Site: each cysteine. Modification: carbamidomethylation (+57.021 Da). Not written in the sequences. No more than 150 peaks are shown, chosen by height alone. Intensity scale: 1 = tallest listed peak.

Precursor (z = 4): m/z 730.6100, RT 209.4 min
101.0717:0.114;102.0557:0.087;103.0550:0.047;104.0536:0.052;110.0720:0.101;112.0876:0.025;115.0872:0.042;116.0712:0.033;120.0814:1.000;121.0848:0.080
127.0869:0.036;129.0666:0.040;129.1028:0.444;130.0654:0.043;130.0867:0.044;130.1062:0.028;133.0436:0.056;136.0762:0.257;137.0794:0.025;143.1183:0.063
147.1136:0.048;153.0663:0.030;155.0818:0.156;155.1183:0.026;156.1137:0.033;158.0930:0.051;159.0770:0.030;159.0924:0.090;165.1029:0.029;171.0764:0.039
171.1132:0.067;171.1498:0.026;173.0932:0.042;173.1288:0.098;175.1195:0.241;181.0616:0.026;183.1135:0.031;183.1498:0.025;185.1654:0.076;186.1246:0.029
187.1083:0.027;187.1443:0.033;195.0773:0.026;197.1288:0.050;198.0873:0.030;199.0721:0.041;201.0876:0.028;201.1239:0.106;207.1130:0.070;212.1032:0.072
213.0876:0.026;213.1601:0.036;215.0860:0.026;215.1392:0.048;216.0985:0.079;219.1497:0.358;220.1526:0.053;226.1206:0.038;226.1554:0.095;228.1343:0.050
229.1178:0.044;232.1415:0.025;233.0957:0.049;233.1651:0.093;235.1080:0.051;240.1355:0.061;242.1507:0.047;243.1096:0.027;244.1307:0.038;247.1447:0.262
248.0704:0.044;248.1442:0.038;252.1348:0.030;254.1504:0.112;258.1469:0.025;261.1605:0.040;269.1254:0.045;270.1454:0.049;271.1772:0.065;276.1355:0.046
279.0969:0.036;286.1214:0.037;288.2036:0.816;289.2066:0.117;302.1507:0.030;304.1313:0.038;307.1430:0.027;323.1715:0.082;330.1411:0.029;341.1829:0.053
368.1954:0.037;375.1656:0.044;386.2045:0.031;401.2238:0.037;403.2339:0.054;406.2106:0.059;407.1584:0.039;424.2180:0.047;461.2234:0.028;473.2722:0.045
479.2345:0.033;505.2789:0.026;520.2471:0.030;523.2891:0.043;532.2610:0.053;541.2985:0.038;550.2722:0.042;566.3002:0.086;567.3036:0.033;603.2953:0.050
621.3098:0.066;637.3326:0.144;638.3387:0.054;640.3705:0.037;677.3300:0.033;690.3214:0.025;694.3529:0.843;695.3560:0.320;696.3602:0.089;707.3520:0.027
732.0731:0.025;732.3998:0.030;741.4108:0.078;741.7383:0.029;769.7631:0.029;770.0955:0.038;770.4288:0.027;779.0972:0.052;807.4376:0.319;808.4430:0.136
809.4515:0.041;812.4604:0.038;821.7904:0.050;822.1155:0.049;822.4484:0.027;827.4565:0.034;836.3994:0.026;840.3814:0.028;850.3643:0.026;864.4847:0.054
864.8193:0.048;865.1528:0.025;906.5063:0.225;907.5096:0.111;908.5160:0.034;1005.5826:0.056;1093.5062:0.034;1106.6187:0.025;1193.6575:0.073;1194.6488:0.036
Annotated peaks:
* 101.0717 = imm. Q
* 104.0536 = imm. M
* 112.0876 = imm. R-NH3
* 120.0814 = imm. F
* 121.0848 = imm. F M+1
* 127.0869 = int(PG-CO)
* 129.0666 = int(GA)
* 133.0436 = imm. C(cam)
* 136.0762 = imm. Y
* 137.0794 = imm. Y M+1
* 143.1183 = int(LG-CO)
* 155.0818 = int(PG)
* 158.0930 = y1-NH3
* 159.0770 = int(AS)
* 171.1132 = int(LG)
* 173.0932 = int(TA)
* 173.1288 = int(TV-CO)
* 175.1195 = y1
* 183.1135 = int(TV-H2O)
* 185.1654 = int(VL-CO)
* 187.1083 = int(VS)
* 198.0873 = int(QS-H2O)
* 201.1239 = int(TV)
* 207.1130 = int(AY-CO)
* 212.1032 = int(NP)
* 213.1601 = int(VL)
* 215.0860 = int(MT-H2O)
* 216.0985 = int(QS)
* 219.1497 = a2
* 220.1526 = a2 M+1
* 226.1206 = int(TAA-H2O)
* 229.1178 = int(DL)
* 233.0957 = int(MT)
* 235.1080 = int(AY)
* 242.1507 = int(LGA)
* 243.1096 = int(QN)
* 244.1307 = int(TAA)
* 247.1447 = b2
* 248.0704 = int(SC)
* 254.1504 = int(PGV)
* 269.1254 = int(NPG)
* 271.1772 = y2-NH3
* 276.1355 = int(FQ)
* 279.0969 = int(YD)
* 286.1214 = int(MTA-H2O)
* 288.2036 = y2
* 289.2066 = y2 M+1
* 304.1313 = int(MTA)
* 330.1411 = int(SQN)
* 341.1829 = int(PGVS)
* 368.1954 = int(NPGV)
* 386.2045 = y3-NH3
* 403.2339 = y3
* 407.1584 = int(GAYD)
* 461.2234 = b4-H2O
* 479.2345 = b4
* 532.2610 = b5-H2O
* 541.2985 = int(PGVSTV)
* 550.2722 = b5
* 566.3002 = y4
* 567.3036 = y4 M+1
* 603.2953 = b6-H2O
* 621.3098 = b6
* 637.3326 = y5
* 638.3387 = y5 M+1
* 677.3300 = y6-NH3
* 694.3529 = y6
* 695.3560 = y6 M+1
* 696.3602 = y6 M+2
* 807.4376 = y7
* 808.4430 = y7 M+1
* 809.4515 = y7 M+2
* 850.3643 = b8-H2O
* 906.5063 = y8
* 907.5096 = y8 M+1
* 908.5160 = y8 M+2
* 1005.5826 = y9
* 1106.6187 = y10
* 1193.6575 = y11
Sequence: FVMTAASCFQSQNPGVSTVVLGAYDLR at M+1
Estimated confidence: 85%
Alternative assignments: other (confidence 15%)
Modifications: only the fixed ones; Molecular formula: C128H200N34O40S2; Theoretical neutral mass: 2917.4102 Da; Matched intensity: 72%; Bond coverage: 15 of 26; Taxon: Homo sapiens

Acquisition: The biological source of the sample is Homo sapiens. Sample conditions: material: peripheral blood mononuclear cells; treatment: untreated control; extract: nuclear proteins; method: Q Exactive LC-MS/MS. Enzyme: trypsin. Spectra were acquired by HCD fragmentation.